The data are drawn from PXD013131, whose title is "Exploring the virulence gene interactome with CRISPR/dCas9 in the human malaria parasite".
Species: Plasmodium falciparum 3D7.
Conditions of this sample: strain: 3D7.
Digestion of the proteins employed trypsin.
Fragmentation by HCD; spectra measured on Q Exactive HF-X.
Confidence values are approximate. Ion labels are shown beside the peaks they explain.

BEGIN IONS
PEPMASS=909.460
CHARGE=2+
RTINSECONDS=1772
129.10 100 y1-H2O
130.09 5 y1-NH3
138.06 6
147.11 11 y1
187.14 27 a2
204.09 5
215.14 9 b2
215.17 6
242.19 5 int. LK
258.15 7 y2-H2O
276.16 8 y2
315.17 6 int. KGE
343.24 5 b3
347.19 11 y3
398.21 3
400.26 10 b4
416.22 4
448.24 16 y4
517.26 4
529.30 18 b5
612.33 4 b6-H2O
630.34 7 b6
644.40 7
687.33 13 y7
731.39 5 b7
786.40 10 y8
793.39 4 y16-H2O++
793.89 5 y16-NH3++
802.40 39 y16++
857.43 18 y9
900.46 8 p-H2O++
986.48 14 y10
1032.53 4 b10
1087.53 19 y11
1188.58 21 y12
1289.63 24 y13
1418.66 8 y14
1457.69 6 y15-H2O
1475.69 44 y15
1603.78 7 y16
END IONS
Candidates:
1. TLKGETTTEAVD[Dehydrated]AATAEK (confidence 85%)
Monoisotopic mass: 1816.9054 Da
Protein: Immunoglobulin G-binding protein G (spg, P06654)
Residues: 237-254
Order taken from the database: T1-L2, D12-A14